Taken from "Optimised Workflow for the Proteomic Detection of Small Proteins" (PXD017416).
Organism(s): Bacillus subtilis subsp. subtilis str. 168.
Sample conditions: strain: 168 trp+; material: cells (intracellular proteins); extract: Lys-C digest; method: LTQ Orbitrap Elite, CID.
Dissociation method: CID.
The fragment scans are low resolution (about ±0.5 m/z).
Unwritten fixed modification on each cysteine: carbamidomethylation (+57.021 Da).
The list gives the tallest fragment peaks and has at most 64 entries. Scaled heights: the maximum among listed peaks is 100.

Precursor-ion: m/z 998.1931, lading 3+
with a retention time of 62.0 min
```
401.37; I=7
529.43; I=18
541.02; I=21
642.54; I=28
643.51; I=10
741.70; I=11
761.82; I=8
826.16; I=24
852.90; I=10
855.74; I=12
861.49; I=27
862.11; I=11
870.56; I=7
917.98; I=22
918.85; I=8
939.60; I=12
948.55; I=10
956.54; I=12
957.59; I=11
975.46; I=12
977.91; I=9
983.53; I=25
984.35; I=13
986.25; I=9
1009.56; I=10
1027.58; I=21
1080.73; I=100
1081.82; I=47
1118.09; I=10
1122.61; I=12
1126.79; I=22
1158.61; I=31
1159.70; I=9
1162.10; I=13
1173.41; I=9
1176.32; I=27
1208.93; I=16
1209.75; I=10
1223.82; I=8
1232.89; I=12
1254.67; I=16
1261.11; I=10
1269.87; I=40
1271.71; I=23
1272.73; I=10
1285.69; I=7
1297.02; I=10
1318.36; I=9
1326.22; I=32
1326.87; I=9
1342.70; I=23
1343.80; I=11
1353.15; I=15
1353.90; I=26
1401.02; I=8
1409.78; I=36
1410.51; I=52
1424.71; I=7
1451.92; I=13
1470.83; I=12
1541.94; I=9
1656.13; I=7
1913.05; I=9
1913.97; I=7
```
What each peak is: {"1080.73": "y9", "1081.82": "y9 isotope", "1269.87": "y23 2+", "1409.78": "b26 2+", "1326.22": "y24 2+", "1158.61": "b11", "642.54": "y5", "861.49": "y15 2+", "1176.32": "b22 2+", "983.53": "y17 2+ or y8", "826.16": "y14 2+", "1271.71": "b12", "1342.70": "b13", "917.98": "y16 2+", "1126.79": "y20 2+ or b21 2+", "1027.58": "b10", "541.02": "y9 2+", "529.43": "y4", "1254.67": "b12-NH3", "1353.15": "b25 2+", "1451.92": "y12", "1162.10": "y21 2+", "956.54": "b9", "1470.83": "b14", "1232.89": "b23 2+", "855.74": "y7", "939.60": "b9-NH3", "741.70": "y6", "1343.80": "b13 isotope", "1272.73": "b12 isotope", "1297.02": "b24 2+", "1009.56": "b10-H2O", "643.51": "y5 isotope", "1541.94": "b15", "1913.05": "b18", "1159.70": "b11 isotope", "1401.02": "b26-H2O 2+", "1223.82": "b23-H2O 2+", "1913.97": "b18 isotope", "401.37": "y3"}
Candidates:
  NNILSQASQAMLAQANQ(deam)QPQNVLQLLR, 35%
  NNILSQASQAMLAQANQQ(deam)PQNVLQLLR, 25%
  NNILSQASQAMLAQAN(deam)QQPQNVLQLLR, 25%
  NNILSQASQAMLAQANQQPQ(deam)NVLQLLR, 10%
Same sequence; the site is what is uncertain.
Protein match: Flagellin (hag, P02968)
Residues: 278-304
Taxon: Bacillus subtilis